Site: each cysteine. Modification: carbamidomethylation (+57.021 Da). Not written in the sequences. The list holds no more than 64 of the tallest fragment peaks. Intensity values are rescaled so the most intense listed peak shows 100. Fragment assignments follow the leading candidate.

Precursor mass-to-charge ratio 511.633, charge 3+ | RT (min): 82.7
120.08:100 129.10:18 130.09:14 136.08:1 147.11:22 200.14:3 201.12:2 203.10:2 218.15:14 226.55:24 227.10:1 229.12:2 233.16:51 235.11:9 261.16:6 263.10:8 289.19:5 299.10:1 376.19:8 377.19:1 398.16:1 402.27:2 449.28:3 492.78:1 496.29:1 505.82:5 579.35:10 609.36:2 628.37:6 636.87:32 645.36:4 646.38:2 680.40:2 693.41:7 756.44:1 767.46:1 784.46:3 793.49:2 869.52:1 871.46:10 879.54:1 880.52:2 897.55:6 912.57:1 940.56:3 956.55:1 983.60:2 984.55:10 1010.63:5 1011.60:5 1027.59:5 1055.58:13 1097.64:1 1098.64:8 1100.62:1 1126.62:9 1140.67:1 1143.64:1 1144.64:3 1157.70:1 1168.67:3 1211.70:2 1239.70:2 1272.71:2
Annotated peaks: imm F at 120.08 | a2 at 233.16 | y11++ at 636.87 | y1 at 147.11 | y1-H2O at 129.10 | y2 at 218.15 | y1-NH3 at 130.09 | y10++ at 579.35 | internal-DF-CO at 235.11 | internal-DF at 263.10 | b3 at 376.19 | y12++ at 693.41 | y8 at 897.55 | b2 at 261.16 | y6 at 628.37 | y9 at 1010.63 | y9++ at 505.82 | y3 at 289.19 | y2-H2O at 200.14 | y7 at 784.46 | y8++ at 449.28 | y4 at 402.27 | y2-NH3 at 201.12 | internal-ID at 229.12 | y8-NH3 at 880.52 | y10-NH3 at 1140.67 | b8-H2O++ at 492.78 | internal-LRPE at 496.29 | internal-PE at 227.10 | y10 at 1157.70 | y8-H2O at 879.54
Best match: FIDFILRPEIAAK [near certain]
Modified residues: none
Molecular formula: C74H117N17O18
Calculated monoisotopic mass: 1531.8762 Da
Bonds covered: 11 of 12
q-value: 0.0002
Taxon: Fervidobacterium changbaicum

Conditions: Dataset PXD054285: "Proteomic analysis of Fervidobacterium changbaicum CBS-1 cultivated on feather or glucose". organism=Fervidobacterium changbaicum. Experimental condition: strain: CBS-1; genome: CP026721. Peptides were produced with trypsin as the protease. The spectra were recorded on Orbitrap Exploris 480.